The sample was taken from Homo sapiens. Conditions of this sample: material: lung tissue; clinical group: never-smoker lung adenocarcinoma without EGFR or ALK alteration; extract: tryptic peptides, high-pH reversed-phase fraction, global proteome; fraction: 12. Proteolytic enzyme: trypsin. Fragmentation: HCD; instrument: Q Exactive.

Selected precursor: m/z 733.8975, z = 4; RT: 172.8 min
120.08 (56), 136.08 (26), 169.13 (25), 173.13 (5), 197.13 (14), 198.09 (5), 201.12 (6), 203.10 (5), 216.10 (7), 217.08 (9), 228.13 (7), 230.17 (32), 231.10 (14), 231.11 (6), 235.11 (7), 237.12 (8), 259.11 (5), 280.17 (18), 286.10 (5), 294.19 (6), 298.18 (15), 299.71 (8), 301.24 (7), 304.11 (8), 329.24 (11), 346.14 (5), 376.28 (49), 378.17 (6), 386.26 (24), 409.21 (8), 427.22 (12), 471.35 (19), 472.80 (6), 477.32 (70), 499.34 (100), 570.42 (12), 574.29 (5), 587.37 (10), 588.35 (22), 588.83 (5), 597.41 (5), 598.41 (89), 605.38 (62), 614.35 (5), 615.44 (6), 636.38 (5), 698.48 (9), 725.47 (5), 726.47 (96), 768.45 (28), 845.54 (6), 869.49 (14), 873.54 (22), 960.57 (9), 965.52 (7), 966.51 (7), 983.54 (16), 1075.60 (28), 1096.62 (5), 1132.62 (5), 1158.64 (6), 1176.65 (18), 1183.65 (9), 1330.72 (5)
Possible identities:
* (+229.16)-VGLVQFSDTPVTEFSLNTYQTK(+229.16) [0.99]
Molecular formula: C128[13C]8H212N28[15N]2O41
Calculated monoisotopic mass: 2931.5635 Da
Error: -0.9 ppm
Bond coverage: 18 of 21
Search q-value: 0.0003
From protein: Collagen alpha-3(VI) chain (COL6A3, P12111)
Position in protein: 678-699
Measured neutral mass: 2931.561 Da
Marked peaks: 376.28 = y1; 477.32 = y2; 605.38 = y3; 768.45 = y4; 869.49 = y5; 983.54 = y6; 1096.62 = y7; 1183.65 = y8; 1330.72 = y9; 329.24 = b1; 386.26 = b2; 499.34 = b3; 598.41 = b4; 726.47 = b5; 873.54 = b6; 960.57 = b7; 1075.60 = b8; 1176.65 = b9; 587.37 = y3-H2O; 588.35 = y3-NH3; 294.19 = y3-H2O^2; 965.52 = y6-H2O; 966.51 = y6-NH3; 1158.64 = b9-H2O; 301.24 = a1; 471.35 = a3; 570.42 = a4; 698.48 = a5; 845.54 = a6; 169.13 = int PV-CO; 173.13 = int VT-CO; 197.13 = int PV; 198.09 = int NT-H2O; 201.12 = int VT; 203.10 = int TE-CO; 216.10 = int NT; 217.08 = int DT; 228.13 = int VQ; 231.10 = int TE; 235.11 = int FS; 280.17 = int TPV-H2O; 286.10 = int SDT-H2O; 298.18 = int TPV; 304.11 = int SDT; 378.17 = int TEF; 427.22 = int PVTE; 574.29 = int PVTEF; 120.08 = imm. F; 136.08 = imm. Y; 230.17 = whole tag